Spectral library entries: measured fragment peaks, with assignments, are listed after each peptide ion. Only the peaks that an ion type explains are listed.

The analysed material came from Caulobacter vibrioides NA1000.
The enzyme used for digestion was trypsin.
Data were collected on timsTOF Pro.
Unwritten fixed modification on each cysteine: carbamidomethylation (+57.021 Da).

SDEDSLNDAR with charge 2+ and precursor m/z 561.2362
245.074,146 = internal-DE / 246.155,153 = y2 / 314.096,49 = b3-H2O / 361.178,139 = y3 / 429.120,111 = b4-H2O /
447.135,152 = b4 / 458.195,151 = y4-NH3 / 475.224,609 = y4 / 516.158,145 = b5-H2O / 588.307,587 = y5 /
657.326,114 = y6-H2O / 675.339,1000 = y6 / 772.351,51 = y7-H2O / 773.343,49 = y7-NH3 / 790.364,688 = y7 /
901.404,152 = y8-H2O / 919.408,198 = y8
Confidence: very high, 99%

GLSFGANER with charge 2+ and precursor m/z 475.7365
240.130,19 = b3-H2O / 258.143,18 = b3 / 390.677,18 = y7++ / 418.197,35 = y3 / 444.225,23 = b5-H2O /
472.213,24 = y4-NH3 / 489.236,136 = y4 / 529.234,110 = y5-NH3 / 546.260,1000 = y5 / 693.328,449 = y6 /
762.344,120 = y7-H2O / 780.362,823 = y7
Confidence: very high, 99%

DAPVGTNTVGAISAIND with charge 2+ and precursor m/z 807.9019
248.085,487 = y2 / 344.141,278 = y3-NH3 / 361.169,340 = y3 / 383.192,239 = b4 / 502.212,217 = y5-NH3 /
519.240,821 = y5 / 541.262,269 = b6 / 632.323,334 = y6 / 703.369,156 = y7 / 743.348,198 = y8-NH3 /
756.346,303 = b8 / 760.382,538 = y8 / 837.407,512 = b9-H2O / 855.418,559 = b9 / 859.450,255 = y9 /
912.439,169 = b10 / 983.481,510 = b11 / 1068.562,157 = a12 / 1078.542,373 = b12-H2O / 1096.561,1000 = b12 /
1165.580,198 = b13-H2O / 1183.588,205 = b13 / 1236.622,975 = b14-H2O / 1254.623,388 = b14 / 1367.713,278 = b15
Confidence: very high, 99%